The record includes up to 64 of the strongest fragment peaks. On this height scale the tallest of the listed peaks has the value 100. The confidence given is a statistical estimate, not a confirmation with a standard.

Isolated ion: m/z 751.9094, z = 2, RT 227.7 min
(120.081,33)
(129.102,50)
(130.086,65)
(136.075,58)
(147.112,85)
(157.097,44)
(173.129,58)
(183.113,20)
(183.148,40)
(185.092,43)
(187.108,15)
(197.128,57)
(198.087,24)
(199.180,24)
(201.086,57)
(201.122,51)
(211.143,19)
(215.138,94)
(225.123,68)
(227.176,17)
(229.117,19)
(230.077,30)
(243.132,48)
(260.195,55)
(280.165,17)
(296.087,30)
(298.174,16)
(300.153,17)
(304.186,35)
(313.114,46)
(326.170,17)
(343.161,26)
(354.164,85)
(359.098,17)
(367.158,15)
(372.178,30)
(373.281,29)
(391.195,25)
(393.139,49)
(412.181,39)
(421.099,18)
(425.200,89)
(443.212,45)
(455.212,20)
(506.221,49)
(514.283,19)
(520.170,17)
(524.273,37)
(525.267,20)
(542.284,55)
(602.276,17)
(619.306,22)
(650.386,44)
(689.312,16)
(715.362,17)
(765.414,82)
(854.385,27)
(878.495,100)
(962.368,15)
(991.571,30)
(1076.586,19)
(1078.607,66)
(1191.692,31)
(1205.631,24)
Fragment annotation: [(147.112, "y1 +K"), (1076.586, "y9"), (1205.631, "y10 +E"), (185.092, "b2 +SP"), (298.174, "b3 +I"), (689.312, "b6 +EDF"), (129.102, "y1-H2O"), (130.086, "y1-NH3"), (201.122, "y2-NH3"), (280.165, "b3-H2O"), (157.097, "a2"), (120.081, "immonium F")]
Suggested sequence: SPIEDFIQELLAK
Certainty: probable
Also possible: -
Modified residues: none | Molecular formula: C69H111N15O22 | Calculated mass: 1501.8028 Da | Mass error: +1.0 ppm | Explained intensity: 19% | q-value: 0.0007 | Protein: Protein phosphatase 1 regulatory subunit 14 (PPP1R14A, F6TA78) | Residues: 102-114 | Neutral mass: 1501.804 Da | Stretches of unproven order: S1-P2, D5-F6, I7-A12

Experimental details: Species in the dataset: Callithrix jacchus and Mus musculus. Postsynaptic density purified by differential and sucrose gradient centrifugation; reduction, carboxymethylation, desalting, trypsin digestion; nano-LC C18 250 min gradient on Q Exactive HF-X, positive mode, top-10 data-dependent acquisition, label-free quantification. Experimental condition: health: normal; time: adult; extract: postsynaptic density fraction. The peptides come from proteins digested with trypsin. Acquired on Q Exactive HF-X with HCD.